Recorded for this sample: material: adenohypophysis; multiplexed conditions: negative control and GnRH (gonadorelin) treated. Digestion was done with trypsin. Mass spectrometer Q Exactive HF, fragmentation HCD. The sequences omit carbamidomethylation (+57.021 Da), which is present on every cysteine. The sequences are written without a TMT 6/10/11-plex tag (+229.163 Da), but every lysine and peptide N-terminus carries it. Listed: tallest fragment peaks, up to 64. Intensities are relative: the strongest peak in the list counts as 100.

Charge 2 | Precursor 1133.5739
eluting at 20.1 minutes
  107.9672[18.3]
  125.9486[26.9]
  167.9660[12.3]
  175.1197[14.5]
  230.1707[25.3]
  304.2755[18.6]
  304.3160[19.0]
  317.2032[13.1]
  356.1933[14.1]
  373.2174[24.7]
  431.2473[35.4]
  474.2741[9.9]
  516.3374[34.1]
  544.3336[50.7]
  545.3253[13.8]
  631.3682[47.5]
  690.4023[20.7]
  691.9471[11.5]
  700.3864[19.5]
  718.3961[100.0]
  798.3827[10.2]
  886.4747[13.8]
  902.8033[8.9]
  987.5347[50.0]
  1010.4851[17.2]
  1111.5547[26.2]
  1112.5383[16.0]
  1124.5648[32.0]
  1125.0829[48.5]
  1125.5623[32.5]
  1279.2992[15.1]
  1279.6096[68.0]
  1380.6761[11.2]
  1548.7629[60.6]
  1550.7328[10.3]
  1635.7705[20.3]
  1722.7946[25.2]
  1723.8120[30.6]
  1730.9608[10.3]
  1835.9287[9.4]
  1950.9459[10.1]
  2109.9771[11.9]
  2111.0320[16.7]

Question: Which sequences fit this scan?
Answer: SNISSPATPTASSSSSTTPTR
P(correct): 99%

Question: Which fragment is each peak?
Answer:
  175.1197 y(1)
  230.1707 cleaved tag
  317.2032 b(1)
  356.1933 y(3)-17
  373.2174 y(3)
  431.2473 b(2)
  474.2741 y(4)
  516.3374 a(3)
  544.3336 b(3)
  631.3682 b(4)
  690.4023 a(5)
  700.3864 b(5)-18
  718.3961 b(5)
  886.4747 b(7)
  987.5347 b(8)
  1010.4851 y(10)
  1124.5648 precursor-18(2+)
  1279.6096 y(13)
  1380.6761 y(14)
  1548.7629 y(16)
  1635.7705 y(17)
  1722.7946 y(18)
  1723.8120 y(18) isotope
  1835.9287 y(19)

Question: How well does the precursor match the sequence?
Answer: Referenced to the computed m/z of 1133.5716, the error is +2.0 ppm.

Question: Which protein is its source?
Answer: TP53-binding protein 1 (Tp53bp1, F1M842), residues 1631 to 1651; it is shared, with other genes numbering 1.

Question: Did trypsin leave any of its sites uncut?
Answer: No missed sites.